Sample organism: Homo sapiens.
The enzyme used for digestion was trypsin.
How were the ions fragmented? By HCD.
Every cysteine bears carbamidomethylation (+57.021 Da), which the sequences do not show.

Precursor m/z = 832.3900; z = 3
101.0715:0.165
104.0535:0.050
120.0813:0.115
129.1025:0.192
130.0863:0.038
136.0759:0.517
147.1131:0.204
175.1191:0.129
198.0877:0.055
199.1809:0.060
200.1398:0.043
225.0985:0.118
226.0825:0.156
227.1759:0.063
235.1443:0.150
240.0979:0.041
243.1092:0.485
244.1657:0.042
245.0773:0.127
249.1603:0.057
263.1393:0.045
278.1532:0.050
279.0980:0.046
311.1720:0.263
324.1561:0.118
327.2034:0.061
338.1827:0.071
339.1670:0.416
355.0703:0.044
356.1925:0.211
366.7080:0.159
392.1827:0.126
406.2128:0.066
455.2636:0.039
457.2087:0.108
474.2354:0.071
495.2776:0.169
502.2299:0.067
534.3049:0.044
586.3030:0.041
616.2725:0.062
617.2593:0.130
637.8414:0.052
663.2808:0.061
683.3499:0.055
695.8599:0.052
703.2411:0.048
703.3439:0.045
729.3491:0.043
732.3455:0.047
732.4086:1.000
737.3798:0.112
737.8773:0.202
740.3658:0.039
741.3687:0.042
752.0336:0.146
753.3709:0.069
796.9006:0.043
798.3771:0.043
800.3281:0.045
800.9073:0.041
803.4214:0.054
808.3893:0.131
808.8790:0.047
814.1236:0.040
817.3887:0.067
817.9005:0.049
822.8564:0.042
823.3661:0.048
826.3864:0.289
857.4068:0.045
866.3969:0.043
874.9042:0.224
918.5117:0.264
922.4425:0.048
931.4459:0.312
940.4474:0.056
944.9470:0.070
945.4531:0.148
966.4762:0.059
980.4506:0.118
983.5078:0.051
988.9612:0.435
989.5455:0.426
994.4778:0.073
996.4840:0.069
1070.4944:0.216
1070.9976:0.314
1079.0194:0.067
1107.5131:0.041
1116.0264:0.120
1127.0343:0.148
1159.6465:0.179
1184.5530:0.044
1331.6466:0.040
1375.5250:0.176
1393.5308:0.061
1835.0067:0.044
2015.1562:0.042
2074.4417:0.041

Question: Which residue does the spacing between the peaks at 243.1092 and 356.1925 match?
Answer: The gap comes to 113.0833. The residue that fits is leucine or isoleucine (L/I), residue mass 113.0841.

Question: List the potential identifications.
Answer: {"QNLYDLDEDDDGIASVPTKQMK": "99%"}

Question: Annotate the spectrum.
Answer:
mz,ion
101.0715,a1
104.0535,immonium M
129.1025,y1-H2O
130.0863,y1-NH3
136.0759,immonium Y
147.1131,y1
225.0985,b2-H2O
226.0825,b2-NH3
243.1092,b2
245.0773,int DE
278.1532,y2
279.0980,int YD
327.2034,int PTK
338.1827,b3-H2O
339.1670,b3-NH3
356.1925,b3
366.7080,y6^2+
392.1827,int LYD
406.2128,y3
455.2636,int PTKQ
495.2776,y9^2+
502.2299,b4-NH3
534.3049,y4
586.3030,int PTKQM
616.2725,b5-H2O
617.2593,b5-NH3
637.8414,y12^2+
732.4086,y6
808.3893,y15-H2O^2+
808.8790,y15-NH3^2+
817.3887,y15^2+
826.3864,precursor-H2O^3+
866.3969,y16-NH3^2+
874.9042,y16^2+
918.5117,y8
922.4425,y17-H2O^2+
931.4459,y17^2+
980.4506,y18-NH3^2+
988.9612,y18^2+
989.5455,y9
1070.4944,y19^2+
1070.9976,y19^2+ 13C
1127.0343,y20^2+
1159.6465,y11
1375.5250,b12-H2O
1393.5308,b12

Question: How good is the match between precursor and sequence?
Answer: The deviation from the calculated m/z of 832.3917 is -2.1 ppm.